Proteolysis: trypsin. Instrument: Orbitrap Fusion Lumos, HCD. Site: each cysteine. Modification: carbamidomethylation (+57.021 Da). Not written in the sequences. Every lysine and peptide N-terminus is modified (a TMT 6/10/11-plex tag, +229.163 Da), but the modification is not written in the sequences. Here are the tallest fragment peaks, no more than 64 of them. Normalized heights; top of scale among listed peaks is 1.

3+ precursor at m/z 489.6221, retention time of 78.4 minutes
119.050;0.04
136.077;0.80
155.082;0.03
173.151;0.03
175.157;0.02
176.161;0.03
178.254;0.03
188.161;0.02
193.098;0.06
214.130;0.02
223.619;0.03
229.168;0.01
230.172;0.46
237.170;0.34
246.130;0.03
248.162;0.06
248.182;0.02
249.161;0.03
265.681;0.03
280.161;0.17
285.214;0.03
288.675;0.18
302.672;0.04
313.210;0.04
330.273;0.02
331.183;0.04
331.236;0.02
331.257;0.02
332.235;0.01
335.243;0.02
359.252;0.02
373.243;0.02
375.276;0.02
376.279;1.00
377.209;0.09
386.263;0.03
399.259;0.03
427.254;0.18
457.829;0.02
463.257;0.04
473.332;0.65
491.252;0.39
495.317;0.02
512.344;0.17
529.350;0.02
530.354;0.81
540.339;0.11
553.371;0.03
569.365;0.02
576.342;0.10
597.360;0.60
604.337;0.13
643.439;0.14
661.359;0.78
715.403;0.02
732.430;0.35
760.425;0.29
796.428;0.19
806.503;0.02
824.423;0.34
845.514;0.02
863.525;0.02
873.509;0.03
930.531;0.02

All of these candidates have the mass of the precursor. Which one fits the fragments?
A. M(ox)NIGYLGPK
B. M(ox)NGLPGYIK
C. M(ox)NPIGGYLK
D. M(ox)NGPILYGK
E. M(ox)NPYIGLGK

Answer A: M(ox)NIGYLGPK.

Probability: 99%
Ion assignments: immonium Y (136.08), GP internal (155.08), intact tag (230.17), y2++ (237.17), y3++ (265.68), y1-NH3 (359.25), y1 (376.28), b1 (377.21), b2-CH4SO (427.25), a2 (463.26), y2 (473.33), b2 (491.25), y3-H2O (512.34), y3 (530.35), b3-CH4SO (540.34), a3 (576.34), b4-CH4SO (597.36), b3 (604.34), y4 (643.44), b4 (661.36), b5-CH4SO (760.43), a5 (796.43), y5 (806.50), b5 (824.42), y6 (863.53), b6-CH4SO (873.51), b7-CH4SO (930.53)